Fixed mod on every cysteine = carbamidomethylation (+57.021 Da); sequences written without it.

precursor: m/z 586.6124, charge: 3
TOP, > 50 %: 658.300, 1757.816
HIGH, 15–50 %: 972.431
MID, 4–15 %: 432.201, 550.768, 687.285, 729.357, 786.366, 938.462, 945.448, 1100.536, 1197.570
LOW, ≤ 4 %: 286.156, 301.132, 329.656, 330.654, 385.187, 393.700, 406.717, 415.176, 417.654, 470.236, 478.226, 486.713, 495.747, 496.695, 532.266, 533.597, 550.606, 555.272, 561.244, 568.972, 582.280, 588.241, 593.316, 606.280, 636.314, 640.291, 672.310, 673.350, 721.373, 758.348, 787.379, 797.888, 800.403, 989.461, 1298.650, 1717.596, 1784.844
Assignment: YHDRDVWKPEPCR (very high)
Formula: C77H112N24O22S | Calculated mass: 1756.8104 Da | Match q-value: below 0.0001 | Species: Homo sapiens | Precursor neutral mass: 1756.815 Da
Explained peaks:
432.201,y3
561.244,y4
658.300,y5
329.656,y5²⁺
393.700,y6²⁺
729.357,y11²⁺
797.888,y12²⁺
301.132,b2
687.285,b5
786.366,b6
972.431,b7
486.713,b7²⁺
1100.536,b8
550.768,b8²⁺
1197.570,b9
415.176,y3-NH3
640.291,y5-H2O
385.187,y6-NH3²⁺
478.226,y7-NH3²⁺
1757.816,parent
286.156,internal-VW

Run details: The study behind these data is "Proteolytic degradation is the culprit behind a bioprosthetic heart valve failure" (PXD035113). The sample is from Homo sapiens. The peptides come from proteins digested with trypsin. Spectrometer: maXis.